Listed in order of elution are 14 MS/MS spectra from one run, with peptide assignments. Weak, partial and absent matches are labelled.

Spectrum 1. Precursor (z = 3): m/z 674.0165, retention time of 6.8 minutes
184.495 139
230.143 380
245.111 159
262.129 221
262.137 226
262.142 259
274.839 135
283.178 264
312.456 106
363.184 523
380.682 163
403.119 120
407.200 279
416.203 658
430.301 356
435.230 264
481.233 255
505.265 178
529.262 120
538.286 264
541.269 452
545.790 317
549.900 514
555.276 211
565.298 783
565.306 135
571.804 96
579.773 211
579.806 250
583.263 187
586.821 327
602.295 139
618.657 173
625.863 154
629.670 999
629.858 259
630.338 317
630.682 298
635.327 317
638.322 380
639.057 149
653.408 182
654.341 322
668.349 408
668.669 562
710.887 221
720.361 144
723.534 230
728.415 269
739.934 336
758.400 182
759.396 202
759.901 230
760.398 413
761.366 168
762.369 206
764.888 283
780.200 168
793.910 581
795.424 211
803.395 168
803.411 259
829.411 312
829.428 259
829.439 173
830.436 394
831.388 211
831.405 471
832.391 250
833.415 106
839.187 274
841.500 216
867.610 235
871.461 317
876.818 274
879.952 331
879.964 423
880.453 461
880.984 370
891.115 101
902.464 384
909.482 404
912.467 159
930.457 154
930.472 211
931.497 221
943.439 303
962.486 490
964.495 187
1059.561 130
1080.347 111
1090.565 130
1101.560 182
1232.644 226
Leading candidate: SARESASAAVKAKEEAATKD
Probability correct: 99%
Mods: none | Calculated monoisotopic mass: 2019.0233 Da | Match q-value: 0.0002
Assignments:
mz,ion
565.30,b12²⁺
416.20,b9²⁺
793.91,b16²⁺
363.18,y3
962.49,y9
880.45,b18²⁺ iso1
668.35,p-NH3³⁺
902.46,a10
879.95,b18²⁺
586.82,y11-NH3²⁺
545.79,y10²⁺
407.20,b9-H2O²⁺
262.14,y2
829.43,b17²⁺
931.50,y18²⁺
831.39,b9
758.40,b15²⁺
505.27,y5
803.40,a9
380.68,b8²⁺
245.11,y2-NH3
912.47,b10-H2O
930.46,b10
602.30,b6
1090.57,y10

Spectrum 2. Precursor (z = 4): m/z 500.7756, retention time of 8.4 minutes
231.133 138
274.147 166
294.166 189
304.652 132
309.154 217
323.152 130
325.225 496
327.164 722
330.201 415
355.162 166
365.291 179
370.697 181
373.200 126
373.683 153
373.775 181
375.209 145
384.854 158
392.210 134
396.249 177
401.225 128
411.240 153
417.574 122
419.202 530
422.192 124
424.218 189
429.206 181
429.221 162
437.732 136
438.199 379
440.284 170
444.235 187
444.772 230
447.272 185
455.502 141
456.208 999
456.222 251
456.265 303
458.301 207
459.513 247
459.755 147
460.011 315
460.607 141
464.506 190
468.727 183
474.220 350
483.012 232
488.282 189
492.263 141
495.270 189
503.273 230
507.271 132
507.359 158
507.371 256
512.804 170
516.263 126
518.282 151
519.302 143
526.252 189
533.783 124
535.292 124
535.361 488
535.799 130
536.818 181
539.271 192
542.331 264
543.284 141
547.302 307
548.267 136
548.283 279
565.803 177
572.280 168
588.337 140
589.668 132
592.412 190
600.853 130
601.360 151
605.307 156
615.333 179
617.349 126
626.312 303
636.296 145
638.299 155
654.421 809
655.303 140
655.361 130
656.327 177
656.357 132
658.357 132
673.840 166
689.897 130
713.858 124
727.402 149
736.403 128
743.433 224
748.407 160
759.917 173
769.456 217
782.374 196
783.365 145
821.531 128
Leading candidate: ESKEPTQKPSPHPVKPLT
Probability correct: 99%
Mods: none | Calculated monoisotopic mass: 1999.0738 Da | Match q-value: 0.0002
Assignments:
mz,ion
456.21,b4-H2O
654.42,y6
327.16,b3-H2O
419.20,int. PSPH
325.23,int. PVK
535.36,int. PVKPL
330.20,y3
474.22,b4
456.22,b8-NH3²⁺
444.77,y8²⁺
458.30,y4
782.37,b7-H2O
488.28,y9²⁺
536.82,y10²⁺
396.25,y7²⁺
440.28,y4-H2O
673.84,b12²⁺
605.31,b11²⁺
601.36,y11²⁺ iso1
783.37,b7-NH3
655.30,b6-NH3
548.27,b10-NH3²⁺
600.85,y11²⁺
713.86,b13-NH3²⁺

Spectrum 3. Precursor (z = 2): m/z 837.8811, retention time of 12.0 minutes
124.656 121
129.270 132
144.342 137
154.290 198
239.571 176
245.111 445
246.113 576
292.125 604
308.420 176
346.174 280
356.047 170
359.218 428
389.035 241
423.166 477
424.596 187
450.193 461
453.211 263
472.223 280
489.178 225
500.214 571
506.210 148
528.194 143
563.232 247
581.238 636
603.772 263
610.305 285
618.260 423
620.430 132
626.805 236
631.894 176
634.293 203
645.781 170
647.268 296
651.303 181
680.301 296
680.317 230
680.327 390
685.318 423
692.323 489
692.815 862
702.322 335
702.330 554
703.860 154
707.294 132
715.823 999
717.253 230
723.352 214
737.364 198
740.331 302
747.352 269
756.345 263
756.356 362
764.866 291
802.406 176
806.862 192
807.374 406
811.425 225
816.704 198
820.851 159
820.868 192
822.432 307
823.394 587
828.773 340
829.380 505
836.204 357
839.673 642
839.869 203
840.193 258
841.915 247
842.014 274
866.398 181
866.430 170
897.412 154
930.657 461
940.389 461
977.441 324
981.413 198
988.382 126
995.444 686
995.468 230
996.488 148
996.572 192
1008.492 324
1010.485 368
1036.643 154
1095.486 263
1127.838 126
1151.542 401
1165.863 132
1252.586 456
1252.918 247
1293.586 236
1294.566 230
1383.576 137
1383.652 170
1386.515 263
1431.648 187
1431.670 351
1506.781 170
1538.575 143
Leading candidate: YQMTGVEEGARAHPE
Probability correct: 99%
Mods: none | Calculated monoisotopic mass: 1673.7468 Da | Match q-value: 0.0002
Assignments:
mz,ion
715.82,b13²⁺
995.44,y9
581.24,b5
292.13,b2
829.38,p-NH3²⁺
692.32,y13²⁺
423.17,b3
1252.59,y12
245.11,y2
1151.54,y11
977.44,y9-H2O
680.30,b6
747.35,y14-H2O²⁺
453.21,y4
756.35,y14²⁺
563.23,b5-H2O
626.81,y12²⁺
1293.59,b12
737.36,y7
866.40,y8
1383.65,y13
506.21,b4-H2O

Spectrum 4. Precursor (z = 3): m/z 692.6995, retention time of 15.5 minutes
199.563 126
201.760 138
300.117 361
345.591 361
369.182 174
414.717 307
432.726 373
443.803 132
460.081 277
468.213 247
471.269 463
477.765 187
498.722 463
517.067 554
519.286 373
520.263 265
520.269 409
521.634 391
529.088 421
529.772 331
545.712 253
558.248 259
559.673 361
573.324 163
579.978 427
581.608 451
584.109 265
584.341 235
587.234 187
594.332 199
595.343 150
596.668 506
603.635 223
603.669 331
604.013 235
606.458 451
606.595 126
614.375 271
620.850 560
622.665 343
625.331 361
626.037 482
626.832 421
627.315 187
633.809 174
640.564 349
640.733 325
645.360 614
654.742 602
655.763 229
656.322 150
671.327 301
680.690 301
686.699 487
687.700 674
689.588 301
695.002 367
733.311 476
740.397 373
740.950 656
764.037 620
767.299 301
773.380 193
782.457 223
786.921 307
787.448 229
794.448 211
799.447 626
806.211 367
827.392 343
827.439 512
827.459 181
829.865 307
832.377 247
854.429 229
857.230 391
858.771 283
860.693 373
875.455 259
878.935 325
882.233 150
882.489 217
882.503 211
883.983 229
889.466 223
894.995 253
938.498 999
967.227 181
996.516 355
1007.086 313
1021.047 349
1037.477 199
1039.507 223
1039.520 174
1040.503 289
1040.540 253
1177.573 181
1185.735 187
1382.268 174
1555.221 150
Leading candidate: SQPRASLSPDVGSTVQRKY
Probability correct: 90%
Mods: none | Calculated monoisotopic mass: 2075.0760 Da | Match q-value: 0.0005
Assignments:
mz,ion
938.50,y8
827.44,b8
686.70,p-H2O³⁺
432.73,y7-NH3²⁺
519.29,y9²⁺
740.40,b7
625.33,y11²⁺
520.26,b10²⁺
875.46,b17-NH3²⁺
882.49,y16²⁺
794.45,y6
594.33,y4
627.32,b6
1177.57,b12-H2O
1039.52,b10

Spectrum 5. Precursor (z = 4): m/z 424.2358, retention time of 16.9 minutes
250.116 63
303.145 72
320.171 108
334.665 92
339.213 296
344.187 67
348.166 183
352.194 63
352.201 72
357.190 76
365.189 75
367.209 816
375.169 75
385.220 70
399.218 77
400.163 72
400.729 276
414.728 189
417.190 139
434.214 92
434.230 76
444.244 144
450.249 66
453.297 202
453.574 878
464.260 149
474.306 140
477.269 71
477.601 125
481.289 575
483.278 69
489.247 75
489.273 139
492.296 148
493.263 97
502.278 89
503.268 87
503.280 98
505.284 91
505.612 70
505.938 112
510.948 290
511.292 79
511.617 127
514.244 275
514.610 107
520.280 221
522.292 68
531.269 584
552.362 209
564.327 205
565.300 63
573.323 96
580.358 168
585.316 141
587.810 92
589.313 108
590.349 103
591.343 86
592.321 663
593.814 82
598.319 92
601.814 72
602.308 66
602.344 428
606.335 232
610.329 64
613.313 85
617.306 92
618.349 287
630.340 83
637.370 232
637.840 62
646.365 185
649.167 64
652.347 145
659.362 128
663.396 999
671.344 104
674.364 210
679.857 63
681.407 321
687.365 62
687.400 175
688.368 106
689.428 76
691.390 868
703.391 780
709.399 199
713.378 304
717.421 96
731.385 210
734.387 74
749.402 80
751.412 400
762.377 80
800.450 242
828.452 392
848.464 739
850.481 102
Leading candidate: EVRPQVHPNYRVTV
Probability correct: 99%
Mods: none | Calculated monoisotopic mass: 1692.9060 Da | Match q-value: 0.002
Assignments:
mz,ion
691.39,b6-H2O
367.21,b3-H2O
848.46,y7
592.32,b5-H2O
531.27,int. PNYR
481.29,int. VRPQ
751.41,y6
828.45,b7-H2O
681.41,a6
637.37,y5
520.28,b9-H2O²⁺
731.39,int. PNYRVT
709.40,b6
414.73,b7-H2O²⁺
464.26,b4-H2O
474.31,y4
489.27,y12³⁺
493.26,y8²⁺
598.32,y10-NH3²⁺
434.21,int. NYR
630.34,int. PNYRV
375.17,int. PNY
734.39,y6-NH3
601.81,b10-H2O²⁺
385.22,b3
522.29,y13³⁺
602.31,b10-NH3²⁺
610.33,b5
679.86,b11-H2O²⁺

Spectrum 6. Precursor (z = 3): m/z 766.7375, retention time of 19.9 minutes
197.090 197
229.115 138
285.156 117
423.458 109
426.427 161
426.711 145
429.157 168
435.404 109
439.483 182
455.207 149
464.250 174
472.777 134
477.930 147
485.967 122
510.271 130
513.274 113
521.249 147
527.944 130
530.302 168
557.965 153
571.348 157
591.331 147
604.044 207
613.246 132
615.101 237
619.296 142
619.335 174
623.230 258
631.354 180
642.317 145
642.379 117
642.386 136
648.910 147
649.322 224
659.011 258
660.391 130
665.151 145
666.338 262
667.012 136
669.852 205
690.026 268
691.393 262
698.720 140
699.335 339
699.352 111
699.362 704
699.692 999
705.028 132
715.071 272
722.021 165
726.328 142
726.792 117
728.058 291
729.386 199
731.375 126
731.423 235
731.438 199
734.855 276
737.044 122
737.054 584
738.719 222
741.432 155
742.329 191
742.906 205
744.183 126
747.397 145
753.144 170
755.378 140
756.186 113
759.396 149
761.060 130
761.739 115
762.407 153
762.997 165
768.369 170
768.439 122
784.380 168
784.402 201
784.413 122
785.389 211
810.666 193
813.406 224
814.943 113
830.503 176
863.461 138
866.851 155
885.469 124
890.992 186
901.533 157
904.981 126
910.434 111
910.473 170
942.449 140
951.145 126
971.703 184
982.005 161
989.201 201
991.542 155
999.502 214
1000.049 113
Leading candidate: (+42.01)-ADAEKNAVAEKNNAVATKEVLA
Probability correct: 90%
Mods: acetylation on the N-terminus | Calculated monoisotopic mass: 2297.1863 Da | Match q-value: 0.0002
Assignments:
mz,ion
699.34,b13²⁺
734.86,b14²⁺
731.42,y7
742.33,b7
830.50,y8
429.16,b4
784.38,b15²⁺
901.53,y9
991.54,y19-NH3²⁺
521.25,b10²⁺
642.32,b12²⁺
726.33,b14-NH3²⁺
660.39,y6
761.06,p-NH3³⁺
642.38,y6-H2O
1000.05,y19²⁺

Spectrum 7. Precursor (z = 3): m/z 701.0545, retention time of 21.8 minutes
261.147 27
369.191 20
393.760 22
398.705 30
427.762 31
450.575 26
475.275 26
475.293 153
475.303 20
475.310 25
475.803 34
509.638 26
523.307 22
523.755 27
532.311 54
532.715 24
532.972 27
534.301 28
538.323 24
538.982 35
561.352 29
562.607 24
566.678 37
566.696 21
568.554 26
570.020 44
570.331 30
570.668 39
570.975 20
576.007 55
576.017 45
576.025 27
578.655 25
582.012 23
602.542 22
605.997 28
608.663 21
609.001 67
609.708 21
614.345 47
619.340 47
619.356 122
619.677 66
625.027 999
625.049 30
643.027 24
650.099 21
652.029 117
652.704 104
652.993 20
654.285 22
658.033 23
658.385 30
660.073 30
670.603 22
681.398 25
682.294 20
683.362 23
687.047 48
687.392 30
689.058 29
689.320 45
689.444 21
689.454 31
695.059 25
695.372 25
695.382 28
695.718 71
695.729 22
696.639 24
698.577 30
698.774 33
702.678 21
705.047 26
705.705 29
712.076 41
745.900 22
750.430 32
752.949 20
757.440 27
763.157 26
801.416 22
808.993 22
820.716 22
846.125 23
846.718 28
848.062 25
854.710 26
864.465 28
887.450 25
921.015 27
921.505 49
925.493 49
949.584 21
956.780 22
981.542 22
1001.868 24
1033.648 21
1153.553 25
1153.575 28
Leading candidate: (+42.01)-ADPRDKALQDYRKKLLE
Probability correct: 90%
Mods: acetylation on the N-terminus | Calculated monoisotopic mass: 2100.1328 Da | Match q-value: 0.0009
Assignments:
mz,ion
625.03,y15³⁺
475.29,y7²⁺
398.71,b7²⁺
864.47,b14²⁺
261.15,y2
921.02,b15²⁺
695.37,p-NH3³⁺
695.06,p-H2O³⁺
393.76,y6²⁺
949.58,y7
752.95,y12²⁺

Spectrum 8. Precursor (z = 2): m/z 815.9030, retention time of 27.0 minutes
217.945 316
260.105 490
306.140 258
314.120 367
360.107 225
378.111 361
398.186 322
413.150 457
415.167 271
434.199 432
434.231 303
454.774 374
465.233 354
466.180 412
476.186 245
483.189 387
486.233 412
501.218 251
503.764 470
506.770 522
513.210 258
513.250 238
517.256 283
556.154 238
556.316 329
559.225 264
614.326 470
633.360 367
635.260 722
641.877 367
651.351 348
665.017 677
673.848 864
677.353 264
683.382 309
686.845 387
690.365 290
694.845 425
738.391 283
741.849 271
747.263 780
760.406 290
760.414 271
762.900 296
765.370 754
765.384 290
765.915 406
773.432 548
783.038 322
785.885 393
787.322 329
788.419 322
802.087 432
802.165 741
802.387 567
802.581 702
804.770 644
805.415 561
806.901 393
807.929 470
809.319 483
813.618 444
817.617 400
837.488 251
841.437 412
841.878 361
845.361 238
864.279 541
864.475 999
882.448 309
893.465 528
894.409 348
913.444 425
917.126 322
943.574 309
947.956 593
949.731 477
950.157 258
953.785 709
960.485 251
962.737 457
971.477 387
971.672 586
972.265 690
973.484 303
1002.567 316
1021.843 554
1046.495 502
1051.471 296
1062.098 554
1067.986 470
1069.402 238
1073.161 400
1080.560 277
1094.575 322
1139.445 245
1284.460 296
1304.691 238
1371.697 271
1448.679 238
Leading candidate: QMATSGPPTAGGLRWT
Probability correct: 60%
Other contenders: another sequence or form (confidence 40%)
Assignments:
mz,ion
260.11,b2
806.90,p-H2O²⁺
314.12,b3-NH3
1094.58,y11-H2O
760.41,y7
415.17,b4-NH3
1371.70,y14
559.23,b6-NH3
677.35,y14-H2O²⁺
306.14,y2
501.22,b5-H2O

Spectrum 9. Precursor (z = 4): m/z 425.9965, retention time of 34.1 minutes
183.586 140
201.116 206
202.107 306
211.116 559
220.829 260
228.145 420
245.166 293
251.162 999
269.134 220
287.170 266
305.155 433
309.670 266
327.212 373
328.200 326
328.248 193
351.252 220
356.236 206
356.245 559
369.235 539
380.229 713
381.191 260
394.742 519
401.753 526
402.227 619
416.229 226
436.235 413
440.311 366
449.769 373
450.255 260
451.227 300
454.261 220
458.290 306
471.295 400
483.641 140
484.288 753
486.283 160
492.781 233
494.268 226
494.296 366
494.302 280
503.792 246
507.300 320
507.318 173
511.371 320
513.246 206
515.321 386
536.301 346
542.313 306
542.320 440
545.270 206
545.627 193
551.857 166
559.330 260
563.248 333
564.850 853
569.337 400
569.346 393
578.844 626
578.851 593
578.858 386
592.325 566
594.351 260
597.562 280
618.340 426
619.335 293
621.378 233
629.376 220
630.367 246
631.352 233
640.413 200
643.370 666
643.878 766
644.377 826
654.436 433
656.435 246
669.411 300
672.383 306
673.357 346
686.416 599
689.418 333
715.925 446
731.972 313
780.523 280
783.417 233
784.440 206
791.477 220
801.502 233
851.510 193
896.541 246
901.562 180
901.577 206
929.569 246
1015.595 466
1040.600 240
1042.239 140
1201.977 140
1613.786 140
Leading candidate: ARKFDVLRAVELFH
Probability correct: 99%
Mods: none | Calculated monoisotopic mass: 1699.9522 Da | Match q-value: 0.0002
Assignments:
mz,ion
644.38,b11²⁺ iso2
643.88,b11²⁺ iso1
643.37,b11²⁺
578.85,b10²⁺
211.12,b2-NH3
542.32,y9²⁺
618.34,b5
228.15,b2
436.24,y7²⁺
673.36,y11²⁺
309.67,b5²⁺
1040.60,b9-NH3
492.78,y8²⁺
416.23,y3
356.24,b3
545.27,y4
328.25,a3
486.28,b4-NH3

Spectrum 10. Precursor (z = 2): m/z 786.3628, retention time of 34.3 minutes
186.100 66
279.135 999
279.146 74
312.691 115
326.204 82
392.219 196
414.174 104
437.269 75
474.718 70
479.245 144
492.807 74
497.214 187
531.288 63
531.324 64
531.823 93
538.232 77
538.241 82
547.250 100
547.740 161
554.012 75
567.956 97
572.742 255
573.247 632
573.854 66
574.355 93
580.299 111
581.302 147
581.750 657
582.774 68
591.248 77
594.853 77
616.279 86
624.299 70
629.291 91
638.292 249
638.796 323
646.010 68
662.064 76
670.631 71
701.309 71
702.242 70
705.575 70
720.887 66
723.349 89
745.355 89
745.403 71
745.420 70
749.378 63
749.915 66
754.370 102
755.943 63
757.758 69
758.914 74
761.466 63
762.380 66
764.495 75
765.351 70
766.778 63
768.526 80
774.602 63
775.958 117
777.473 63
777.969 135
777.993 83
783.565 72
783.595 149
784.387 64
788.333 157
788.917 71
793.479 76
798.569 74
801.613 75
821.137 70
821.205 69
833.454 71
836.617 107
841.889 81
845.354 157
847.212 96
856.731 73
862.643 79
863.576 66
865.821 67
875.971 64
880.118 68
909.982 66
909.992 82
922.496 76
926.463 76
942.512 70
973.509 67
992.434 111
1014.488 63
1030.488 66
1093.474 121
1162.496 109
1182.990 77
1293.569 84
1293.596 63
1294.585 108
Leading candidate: HSFGGGTGSGFTSLLM(+15.99)
Probability correct: 90%
Mods: oxidation on M16 | Calculated monoisotopic mass: 1570.7086 Da | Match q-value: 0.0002
Assignments:
mz,ion
279.14,y2
581.75,b13-H2O²⁺
638.80,b14-H2O²⁺ iso1
638.29,b14-H2O²⁺
392.22,y3
845.35,b10
788.33,b9
479.25,y4
1093.47,b12
580.30,y5
992.43,b11
1162.50,b13-H2O
414.17,b10-H2O²⁺
538.23,b12-H2O²⁺
701.31,b8
784.39,y7
1293.60,b14

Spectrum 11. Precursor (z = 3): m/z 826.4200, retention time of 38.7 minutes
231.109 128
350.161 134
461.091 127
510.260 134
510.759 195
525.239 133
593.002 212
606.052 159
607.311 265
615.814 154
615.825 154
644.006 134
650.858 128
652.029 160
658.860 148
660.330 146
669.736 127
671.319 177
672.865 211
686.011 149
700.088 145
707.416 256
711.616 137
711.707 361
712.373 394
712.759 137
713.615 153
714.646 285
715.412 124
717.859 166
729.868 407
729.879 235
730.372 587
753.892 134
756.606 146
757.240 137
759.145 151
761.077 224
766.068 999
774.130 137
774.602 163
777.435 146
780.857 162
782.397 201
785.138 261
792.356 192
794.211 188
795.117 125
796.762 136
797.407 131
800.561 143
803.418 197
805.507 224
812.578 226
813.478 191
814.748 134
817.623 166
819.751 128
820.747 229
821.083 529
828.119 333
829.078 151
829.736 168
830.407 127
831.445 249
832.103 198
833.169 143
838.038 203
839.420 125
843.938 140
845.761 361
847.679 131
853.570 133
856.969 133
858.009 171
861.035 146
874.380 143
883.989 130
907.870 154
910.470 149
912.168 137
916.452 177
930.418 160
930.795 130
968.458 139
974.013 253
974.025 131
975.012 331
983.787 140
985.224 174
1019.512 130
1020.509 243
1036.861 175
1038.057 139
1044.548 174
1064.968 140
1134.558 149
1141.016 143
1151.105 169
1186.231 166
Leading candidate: (+42.01)-AGRSAVSASSKWLDGFRKWYY
Probability correct: 90%
Mods: acetylation on the N-terminus | Calculated monoisotopic mass: 2476.2288 Da | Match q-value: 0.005
Assignments:
mz,ion
730.37,b14²⁺ iso1
821.08,p-NH3³⁺ iso1
729.87,b14²⁺
607.31,b12-NH3²⁺
974.01,b18²⁺
820.75,p-NH3³⁺
916.45,b10
1044.55,b11
615.81,b12²⁺
1134.56,y8
510.26,y7²⁺
1019.51,y7

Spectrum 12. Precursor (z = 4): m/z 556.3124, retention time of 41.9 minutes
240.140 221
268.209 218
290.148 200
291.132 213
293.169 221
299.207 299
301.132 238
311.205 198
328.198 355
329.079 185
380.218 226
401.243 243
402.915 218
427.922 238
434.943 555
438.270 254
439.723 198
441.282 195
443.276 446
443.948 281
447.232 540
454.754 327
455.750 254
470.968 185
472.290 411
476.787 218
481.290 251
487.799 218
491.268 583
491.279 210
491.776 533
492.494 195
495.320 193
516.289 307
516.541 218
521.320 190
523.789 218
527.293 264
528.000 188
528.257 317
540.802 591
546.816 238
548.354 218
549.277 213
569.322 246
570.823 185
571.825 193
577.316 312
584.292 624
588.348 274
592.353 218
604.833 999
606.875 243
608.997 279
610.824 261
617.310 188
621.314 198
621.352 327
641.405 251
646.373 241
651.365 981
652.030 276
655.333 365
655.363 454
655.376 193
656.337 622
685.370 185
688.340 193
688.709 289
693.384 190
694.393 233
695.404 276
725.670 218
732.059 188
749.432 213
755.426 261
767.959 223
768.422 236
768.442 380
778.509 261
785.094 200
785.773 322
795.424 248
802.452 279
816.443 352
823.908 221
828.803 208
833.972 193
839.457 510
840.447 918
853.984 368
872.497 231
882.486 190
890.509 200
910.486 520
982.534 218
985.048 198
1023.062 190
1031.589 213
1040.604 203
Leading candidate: AAQAAFQKVVAGVAAALAHKYH
Probability correct: 99%
Mods: none | Calculated monoisotopic mass: 2221.2120 Da | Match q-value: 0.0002
Assignments:
mz,ion
604.83,y12²⁺
651.37,y19³⁺
584.29,y4
540.80,y10²⁺
491.27,y9²⁺
447.23,y3
910.49,y8
839.46,y7
655.33,y5
816.44,b8
621.35,b13²⁺
455.75,y8²⁺
569.32,y11²⁺
301.13,y2-H2O
768.42,y6
767.96,y15²⁺
290.15,int. AAF
571.83,b12²⁺
688.34,b7

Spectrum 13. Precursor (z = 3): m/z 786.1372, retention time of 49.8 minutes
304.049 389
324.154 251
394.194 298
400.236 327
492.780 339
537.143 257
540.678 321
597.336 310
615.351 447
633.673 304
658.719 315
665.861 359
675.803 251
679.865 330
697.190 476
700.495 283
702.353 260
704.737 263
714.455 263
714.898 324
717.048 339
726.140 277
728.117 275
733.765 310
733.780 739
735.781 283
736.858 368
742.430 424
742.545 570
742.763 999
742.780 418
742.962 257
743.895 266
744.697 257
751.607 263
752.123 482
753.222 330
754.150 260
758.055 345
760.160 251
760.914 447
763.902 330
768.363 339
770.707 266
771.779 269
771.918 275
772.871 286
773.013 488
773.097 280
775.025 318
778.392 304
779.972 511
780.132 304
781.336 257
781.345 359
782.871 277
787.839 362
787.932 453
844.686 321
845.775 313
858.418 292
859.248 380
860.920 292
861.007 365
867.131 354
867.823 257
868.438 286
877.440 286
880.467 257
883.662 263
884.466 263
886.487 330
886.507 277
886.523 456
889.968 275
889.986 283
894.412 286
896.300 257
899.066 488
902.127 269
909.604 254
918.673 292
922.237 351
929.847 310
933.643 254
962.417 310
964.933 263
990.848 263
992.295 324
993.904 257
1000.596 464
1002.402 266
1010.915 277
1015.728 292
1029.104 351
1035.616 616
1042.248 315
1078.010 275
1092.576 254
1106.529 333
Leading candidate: SAKAKELASPVFEEVKKLVGIL
Probability correct: 60%
Other contenders: another sequence or form (confidence 40%)
Assignments:
mz,ion
1035.62,y19²⁺
615.35,b6
679.87,b13²⁺
400.24,b8²⁺
597.34,b6-H2O
780.13,p-H2O³⁺
886.51,b9

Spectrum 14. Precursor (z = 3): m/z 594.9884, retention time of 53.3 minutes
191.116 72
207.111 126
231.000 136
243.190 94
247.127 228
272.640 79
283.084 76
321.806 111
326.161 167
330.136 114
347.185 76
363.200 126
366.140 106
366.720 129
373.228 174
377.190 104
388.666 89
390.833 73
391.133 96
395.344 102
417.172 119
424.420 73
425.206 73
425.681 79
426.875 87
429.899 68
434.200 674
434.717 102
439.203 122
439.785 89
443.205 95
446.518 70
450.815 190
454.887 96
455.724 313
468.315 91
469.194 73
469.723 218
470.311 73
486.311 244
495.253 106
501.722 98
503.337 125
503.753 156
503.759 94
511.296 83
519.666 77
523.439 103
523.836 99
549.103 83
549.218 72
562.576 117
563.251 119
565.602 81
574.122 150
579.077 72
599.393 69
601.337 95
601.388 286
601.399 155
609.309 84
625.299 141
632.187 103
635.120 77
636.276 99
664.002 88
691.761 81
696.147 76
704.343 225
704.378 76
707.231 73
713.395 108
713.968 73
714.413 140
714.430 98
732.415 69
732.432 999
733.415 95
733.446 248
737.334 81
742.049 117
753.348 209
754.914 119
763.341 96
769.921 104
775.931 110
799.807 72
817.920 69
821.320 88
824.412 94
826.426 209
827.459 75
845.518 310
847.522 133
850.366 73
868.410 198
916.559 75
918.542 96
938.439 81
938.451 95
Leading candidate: SFKFDQNAIMKILDL
Probability correct: 99%
Mods: none | Calculated monoisotopic mass: 1781.9386 Da | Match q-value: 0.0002
Assignments:
mz,ion
732.43,y6
434.20,b7²⁺
845.52,y7
601.39,y5
486.31,int. IMKI
247.13,y2
469.72,b8²⁺
753.35,b6
826.43,b14²⁺
373.23,int. IMK
625.30,b5
366.72,y6²⁺
207.11,a2
363.20,b3
714.43,y6-H2O
938.44,b8
916.56,y8
425.21,b7-H2O²⁺
850.37,b7-NH3
817.92,b14-NH3²⁺

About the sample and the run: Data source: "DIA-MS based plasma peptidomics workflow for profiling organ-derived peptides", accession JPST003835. Taxon: Mus musculus. Experimental condition: material: cerebellum; extract: endogenous peptide extract. The peptides were not produced by a protease digestion step. Acquired on timsTOF HT.